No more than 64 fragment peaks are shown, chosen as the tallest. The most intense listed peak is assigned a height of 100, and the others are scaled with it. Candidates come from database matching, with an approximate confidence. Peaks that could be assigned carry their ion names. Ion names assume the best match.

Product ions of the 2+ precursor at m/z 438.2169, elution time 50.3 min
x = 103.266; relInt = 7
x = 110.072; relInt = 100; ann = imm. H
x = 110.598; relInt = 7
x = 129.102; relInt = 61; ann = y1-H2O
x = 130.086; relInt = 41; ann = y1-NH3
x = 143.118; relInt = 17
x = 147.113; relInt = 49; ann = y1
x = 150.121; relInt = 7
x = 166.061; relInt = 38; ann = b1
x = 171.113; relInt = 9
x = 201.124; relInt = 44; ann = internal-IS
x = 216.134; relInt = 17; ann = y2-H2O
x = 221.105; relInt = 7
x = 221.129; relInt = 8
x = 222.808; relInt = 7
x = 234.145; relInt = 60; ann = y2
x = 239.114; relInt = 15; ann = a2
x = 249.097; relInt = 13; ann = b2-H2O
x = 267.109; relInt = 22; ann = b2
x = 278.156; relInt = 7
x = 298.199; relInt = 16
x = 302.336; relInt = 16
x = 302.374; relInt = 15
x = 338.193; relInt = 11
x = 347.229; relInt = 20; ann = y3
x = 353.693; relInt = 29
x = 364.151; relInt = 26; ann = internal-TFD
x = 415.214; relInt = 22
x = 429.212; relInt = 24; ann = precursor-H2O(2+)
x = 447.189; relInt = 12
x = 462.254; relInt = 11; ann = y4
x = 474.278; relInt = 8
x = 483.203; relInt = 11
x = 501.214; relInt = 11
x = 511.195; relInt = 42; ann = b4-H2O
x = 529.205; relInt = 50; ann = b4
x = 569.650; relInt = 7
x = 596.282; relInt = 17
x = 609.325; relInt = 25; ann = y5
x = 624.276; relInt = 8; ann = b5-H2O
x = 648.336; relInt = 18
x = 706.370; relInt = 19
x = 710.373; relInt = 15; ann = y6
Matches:
1. [Formyl]-HTFDISK [0.90]
Modified residues: formylation on the N-terminus | Molecular formula: C39H58N10O13 | Intensity explained: 70% | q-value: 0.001 | Species: Saccharomyces cerevisiae | Neutral mass: 874.419 Da | Order not shown by the fragments: none

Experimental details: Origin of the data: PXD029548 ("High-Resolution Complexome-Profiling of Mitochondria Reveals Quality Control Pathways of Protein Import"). Sampled organism(s): Saccharomyces cerevisiae. Complexome profiling of yeast mitochondria: digitonin-solubilised mitochondrial protein assemblies were separated by blue native gel electrophoresis, the gel lane was cryo-sliced into 0.3 mm slices and each slice was analysed by quantitative LC-MS to build abundance-mass profiles for the mitochondrial proteome. The profiles were used to find assemblies and quality-control factors at the protein import gate. Sample details: material: isolated mitochondria; extract: digitonin-solubilised protein complexes, blue native gel slice; fraction: gel slice 113. The protease used was trypsin. Tandem mass spectra were obtained on Orbitrap Exploris 480.